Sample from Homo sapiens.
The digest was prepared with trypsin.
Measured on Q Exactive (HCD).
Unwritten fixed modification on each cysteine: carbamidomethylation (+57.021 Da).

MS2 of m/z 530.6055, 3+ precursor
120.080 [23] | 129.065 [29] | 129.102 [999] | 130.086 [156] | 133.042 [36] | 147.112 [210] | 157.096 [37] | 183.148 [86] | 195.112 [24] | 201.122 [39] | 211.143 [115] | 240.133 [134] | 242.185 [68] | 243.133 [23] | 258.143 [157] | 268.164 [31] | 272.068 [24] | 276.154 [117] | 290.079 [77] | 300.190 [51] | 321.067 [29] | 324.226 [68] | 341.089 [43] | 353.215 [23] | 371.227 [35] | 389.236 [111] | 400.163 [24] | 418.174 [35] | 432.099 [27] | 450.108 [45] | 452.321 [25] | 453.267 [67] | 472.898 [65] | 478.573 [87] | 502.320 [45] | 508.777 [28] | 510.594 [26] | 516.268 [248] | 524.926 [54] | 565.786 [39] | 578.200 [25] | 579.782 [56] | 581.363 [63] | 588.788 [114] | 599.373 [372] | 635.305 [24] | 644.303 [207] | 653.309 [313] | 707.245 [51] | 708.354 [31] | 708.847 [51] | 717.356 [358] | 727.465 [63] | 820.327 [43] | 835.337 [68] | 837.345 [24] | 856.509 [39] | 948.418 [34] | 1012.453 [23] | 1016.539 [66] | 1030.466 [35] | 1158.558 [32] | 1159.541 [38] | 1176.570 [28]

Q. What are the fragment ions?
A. a1 129.10, y1-NH3 130.09, imm C(cam) 133.04, y1 147.11, b1 157.10, int. PL-CO 183.15, int. PL 211.14, int. LE 243.13, y2-H2O 258.14, b2-NH3 268.16, int. EC-H2O 272.07, y2 276.15, int. EC 290.08, y5 2+ 300.19, int. CC 321.07, int. PLL 324.23, y3-H2O 371.23, y3 389.24, int. KEC-H2O 400.16, int. KEC 418.17, int. ECC-H2O 432.10, int. ECC 450.11, int. KPLL 452.32, int. PLLE 453.27, y11 3+ 478.57, y4 502.32, y8 2+ 508.78, parent-NH3 3+ 524.93, int. KECC 578.20, y9-H2O 2+ 579.78, y5-H2O 581.36, y9 2+ 588.79, y5 599.37, y10-H2O 2+ 644.30, y10 2+ 653.31, y11-H2O 2+ 708.35, y11-NH3 2+ 708.85, y11 2+ 717.36, y6 727.47, y7 856.51, y8 1016.54, y9-H2O 1158.56, y9-NH3 1159.54, y9 1176.57

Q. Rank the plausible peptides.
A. [Carbamyl]-LKECCEKPLLEK (90%)